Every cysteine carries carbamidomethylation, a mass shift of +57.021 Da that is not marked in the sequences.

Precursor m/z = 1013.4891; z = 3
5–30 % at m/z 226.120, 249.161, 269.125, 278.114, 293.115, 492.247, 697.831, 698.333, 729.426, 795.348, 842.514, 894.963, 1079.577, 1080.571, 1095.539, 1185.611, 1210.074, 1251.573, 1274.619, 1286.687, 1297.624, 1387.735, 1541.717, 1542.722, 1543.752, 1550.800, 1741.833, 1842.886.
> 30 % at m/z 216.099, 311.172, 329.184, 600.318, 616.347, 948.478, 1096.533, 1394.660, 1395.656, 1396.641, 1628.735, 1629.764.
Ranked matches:
1. NTLYEGGIYNATLSFPSDFPNHPPQMK: 0.90
Theoretical neutral mass: 3037.4280 Da; Precursor mass error: +5.7 ppm; Explained intensity: 71%; Bond coverage: 12 of 26; Observed mass: 3037.445 Da; Order taken from the database: N1-T2, E5-A11, S17-D18, P20-H22, P23-K27
Assignments: y5+ 600.32, y8+ 948.48, y9+ 1095.54, y12+ 1394.66, y12++ 697.83, y13+ 1541.72, y14+ 1628.74, y16+ 1842.89, b2+ 216.10, b3+ 329.18, b4+ 492.25, b12+ 1297.62, b16+ 1741.83, b3-H2O+ 311.17, PQ internal 226.12, YN internal 278.11, YE internal 293.12, y12++ 13C 698.33, y9+ 13C 1096.53, y12+ 13C 1395.66, y13+ 13C 1542.72

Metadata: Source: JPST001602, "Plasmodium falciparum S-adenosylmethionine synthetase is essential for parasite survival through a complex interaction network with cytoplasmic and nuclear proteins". Sample conditions: organism: Plasmodium falciparum; strain: NF54; extract: streptavidin pull-down of biotinylated proteins; method: nanoLC-MS/MS Orbitrap Exploris 480 DDA positive mode. Digestion: trypsin. The technique used to fragment the peptides was HCD.